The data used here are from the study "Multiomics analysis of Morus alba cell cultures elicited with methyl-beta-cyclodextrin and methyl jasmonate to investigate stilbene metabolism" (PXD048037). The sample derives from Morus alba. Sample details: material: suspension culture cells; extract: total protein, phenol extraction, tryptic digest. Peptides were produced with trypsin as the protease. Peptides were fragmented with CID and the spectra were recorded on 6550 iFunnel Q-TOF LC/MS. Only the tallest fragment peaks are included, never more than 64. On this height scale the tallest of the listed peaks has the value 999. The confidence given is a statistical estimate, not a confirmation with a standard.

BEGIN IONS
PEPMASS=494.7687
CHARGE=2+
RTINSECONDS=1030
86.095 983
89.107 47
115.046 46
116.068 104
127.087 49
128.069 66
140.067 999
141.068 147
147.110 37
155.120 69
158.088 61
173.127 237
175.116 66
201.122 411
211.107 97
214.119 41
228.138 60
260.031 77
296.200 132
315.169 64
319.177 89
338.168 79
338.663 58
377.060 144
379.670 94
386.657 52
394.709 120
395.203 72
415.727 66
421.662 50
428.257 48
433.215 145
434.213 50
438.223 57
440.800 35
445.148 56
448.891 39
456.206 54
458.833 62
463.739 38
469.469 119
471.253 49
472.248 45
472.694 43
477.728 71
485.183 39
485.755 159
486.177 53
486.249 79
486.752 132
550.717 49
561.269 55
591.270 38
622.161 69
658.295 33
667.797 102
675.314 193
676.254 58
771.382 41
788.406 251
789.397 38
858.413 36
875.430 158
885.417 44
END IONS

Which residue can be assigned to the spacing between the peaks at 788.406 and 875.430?
A residue mass of 87.032, that of serine (S), matches the observed gap of 87.024.

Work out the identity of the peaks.
175.116 -> y1; 319.177 -> y3; 433.215 -> y4; 561.269 -> y5; 675.314 -> y6; 338.168 -> y6++; 788.406 -> y7; 394.709 -> y7++; 875.430 -> y8; 438.223 -> y8++; 201.122 -> b2; 428.257 -> b4; 658.295 -> y6-NH3; 771.382 -> y7-NH3; 858.413 -> y8-NH3; 296.200 -> b3-H2O; 173.127 -> a2; 485.755 -> precursor-H2O++; 486.249 -> precursor-NH3++; 315.169 -> internal SLN; 86.095 -> Imm-L/I

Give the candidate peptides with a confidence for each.
LSLNQNGSR, probability 90%